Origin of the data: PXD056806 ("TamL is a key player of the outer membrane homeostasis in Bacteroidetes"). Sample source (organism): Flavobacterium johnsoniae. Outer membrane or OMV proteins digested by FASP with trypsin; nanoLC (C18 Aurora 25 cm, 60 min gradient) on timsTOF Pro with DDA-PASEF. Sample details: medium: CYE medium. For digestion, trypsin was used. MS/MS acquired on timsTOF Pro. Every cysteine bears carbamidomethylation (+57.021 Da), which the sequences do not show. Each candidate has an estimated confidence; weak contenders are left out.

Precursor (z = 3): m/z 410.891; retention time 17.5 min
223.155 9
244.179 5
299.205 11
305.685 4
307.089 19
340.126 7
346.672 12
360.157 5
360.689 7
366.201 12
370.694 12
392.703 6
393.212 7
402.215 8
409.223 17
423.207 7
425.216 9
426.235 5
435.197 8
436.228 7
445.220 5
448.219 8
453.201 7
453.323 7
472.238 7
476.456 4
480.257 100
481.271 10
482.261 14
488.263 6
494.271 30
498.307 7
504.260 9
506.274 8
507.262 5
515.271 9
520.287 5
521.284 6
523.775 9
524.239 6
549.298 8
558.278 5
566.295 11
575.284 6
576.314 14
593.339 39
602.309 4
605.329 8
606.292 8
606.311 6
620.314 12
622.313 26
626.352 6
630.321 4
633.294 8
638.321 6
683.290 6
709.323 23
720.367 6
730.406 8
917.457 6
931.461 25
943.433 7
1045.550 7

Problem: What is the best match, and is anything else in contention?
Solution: GKIDSHIAAYR, 99%

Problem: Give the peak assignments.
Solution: 480.26 y4+, 593.34 y5+, 409.22 y3+, 576.31 y5-NH3+, 620.31 b6-H2O+, 299.21 b3+, 730.41 y6+, 340.13 internal-DSH, 1045.55 y9+, 638.32 b6+